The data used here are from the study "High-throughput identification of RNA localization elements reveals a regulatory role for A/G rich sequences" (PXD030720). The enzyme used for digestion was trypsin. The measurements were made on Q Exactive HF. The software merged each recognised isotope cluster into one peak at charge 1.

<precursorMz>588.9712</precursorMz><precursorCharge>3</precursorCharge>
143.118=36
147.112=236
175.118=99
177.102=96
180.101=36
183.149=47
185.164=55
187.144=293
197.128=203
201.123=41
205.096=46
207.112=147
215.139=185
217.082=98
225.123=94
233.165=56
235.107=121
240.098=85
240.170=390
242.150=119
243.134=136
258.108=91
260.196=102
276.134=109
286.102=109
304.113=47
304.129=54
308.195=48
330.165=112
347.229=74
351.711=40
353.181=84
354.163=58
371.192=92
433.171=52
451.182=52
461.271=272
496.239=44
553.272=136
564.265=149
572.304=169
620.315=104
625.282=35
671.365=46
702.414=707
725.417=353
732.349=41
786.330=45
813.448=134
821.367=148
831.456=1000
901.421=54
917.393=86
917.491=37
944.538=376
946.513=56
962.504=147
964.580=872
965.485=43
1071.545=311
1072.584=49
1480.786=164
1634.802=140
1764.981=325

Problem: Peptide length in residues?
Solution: The peptide has 15 residues.

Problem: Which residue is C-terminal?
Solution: Lysine, K.

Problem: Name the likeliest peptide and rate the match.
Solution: {"FSSELEQIELQNSIK": "confident, 99%"}

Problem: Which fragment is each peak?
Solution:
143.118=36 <unknown>
147.112=236 <y1>
175.118=99 <unknown>
177.102=96 <unknown>
180.101=36 <unknown>
183.149=47 <unknown>
185.164=55 <unknown>
187.144=293 <unknown>
197.128=203 <unknown>
201.123=41 <unknown>
205.096=46 <unknown>
207.112=147 <a2>
215.139=185 <unknown>
217.082=98 <unknown>
225.123=94 <unknown>
233.165=56 <unknown>
235.107=121 <b2>
240.098=85 <unknown>
240.170=390 <unknown>
242.150=119 <unknown>
243.134=136 <unknown>
258.108=91 <unknown>
260.196=102 <y2>
276.134=109 <unknown>
286.102=109 <int. SSE-H2O>
304.113=47 <int. SSE>
304.129=54 <b3-H2O>
308.195=48 <unknown>
330.165=112 <int. SEL>
347.229=74 <y3>
351.711=40 <y6++>
353.181=84 <int. LEQ-H2O>
354.163=58 <unknown>
371.192=92 <int. LEQ>
433.171=52 <b4-H2O>
451.182=52 <b4>
461.271=272 <y4>
496.239=44 <unknown>
553.272=136 <unknown>
564.265=149 <b5>
572.304=169 <y5-NH3>
620.315=104 <unknown>
625.282=35 <unknown>
671.365=46 <unknown>
702.414=707 <y6>
725.417=353 <unknown>
732.349=41 <unknown>
786.330=45 <unknown>
813.448=134 <y7-H2O>
821.367=148 <b7>
831.456=1000 <y7>
901.421=54 <unknown>
917.393=86 <unknown>
917.491=37 <unknown>
944.538=376 <y8>
946.513=56 <unknown>
962.504=147 <unknown>
964.580=872 <unknown>
965.485=43 <unknown>
1071.545=311 <unknown>
1072.584=49 <unknown>
1480.786=164 <unknown>
1634.802=140 <unknown>
1764.981=325 <unknown>

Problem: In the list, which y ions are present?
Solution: y1, y2, y3, y4, y6, y7 and y8.

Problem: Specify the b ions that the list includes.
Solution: b2, b4, b5 and b7.